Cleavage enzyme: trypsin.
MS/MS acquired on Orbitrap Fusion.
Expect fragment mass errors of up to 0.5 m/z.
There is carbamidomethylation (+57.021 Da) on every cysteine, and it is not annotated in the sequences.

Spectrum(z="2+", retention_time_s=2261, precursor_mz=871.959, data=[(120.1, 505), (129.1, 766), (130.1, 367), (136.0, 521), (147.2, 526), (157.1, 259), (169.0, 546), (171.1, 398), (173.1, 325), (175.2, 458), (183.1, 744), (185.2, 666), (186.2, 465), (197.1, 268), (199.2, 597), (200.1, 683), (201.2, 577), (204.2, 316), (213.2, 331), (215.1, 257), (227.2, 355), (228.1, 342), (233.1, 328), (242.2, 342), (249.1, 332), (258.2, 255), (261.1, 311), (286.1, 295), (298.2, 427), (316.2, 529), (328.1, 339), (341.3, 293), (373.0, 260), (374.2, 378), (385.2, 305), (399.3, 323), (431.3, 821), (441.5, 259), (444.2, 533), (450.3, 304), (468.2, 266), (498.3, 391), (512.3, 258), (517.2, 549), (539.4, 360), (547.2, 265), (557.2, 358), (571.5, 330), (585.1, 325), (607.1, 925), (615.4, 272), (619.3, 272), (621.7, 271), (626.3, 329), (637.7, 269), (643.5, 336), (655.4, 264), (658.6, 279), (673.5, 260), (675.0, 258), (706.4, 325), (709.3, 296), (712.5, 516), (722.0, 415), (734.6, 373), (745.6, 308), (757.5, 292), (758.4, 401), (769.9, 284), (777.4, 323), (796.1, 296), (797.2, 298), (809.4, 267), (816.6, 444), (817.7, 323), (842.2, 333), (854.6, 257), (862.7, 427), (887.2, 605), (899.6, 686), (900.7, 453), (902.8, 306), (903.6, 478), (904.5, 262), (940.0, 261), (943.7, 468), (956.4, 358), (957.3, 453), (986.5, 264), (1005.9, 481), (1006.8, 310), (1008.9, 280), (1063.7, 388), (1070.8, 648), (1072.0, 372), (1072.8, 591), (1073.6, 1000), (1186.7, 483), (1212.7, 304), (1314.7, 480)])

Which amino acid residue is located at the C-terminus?
It is lysine (K).

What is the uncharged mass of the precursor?
1741.903 Da, calculated as (m/z − 1.00728) × 2.

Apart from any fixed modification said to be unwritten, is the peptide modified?
None.

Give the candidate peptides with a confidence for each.
1. ISDLGALSCNPAIGGIGK	high

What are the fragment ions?
y(11) at 1073.6, y(5) at 431.3, y(1)-H2O at 129.1, b(3) at 316.2, y(1) at 147.2, y(8) at 712.5, y(12) at 1186.7, y(14) at 1314.7, b(3)-H2O at 298.2, y(4) at 374.2, b(6)-H2O at 539.4, b(6) at 557.2, y(2) at 204.2, b(8) at 757.5, y(7) at 615.4, b(5)-H2O at 468.2, y(10) at 986.5

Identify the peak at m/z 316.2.
At m/z 316.2 the ion is b(3), which denotes the first 3 residues (ISD), charge 1+.

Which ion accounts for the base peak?
The ion y(11) accounts for m/z 1073.6: the last 11 residues (SCNPAIGGIGK), charge 1+.

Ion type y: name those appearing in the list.
y1, y2, y4, y5, y7, y8, y10, y11, y12 and y14.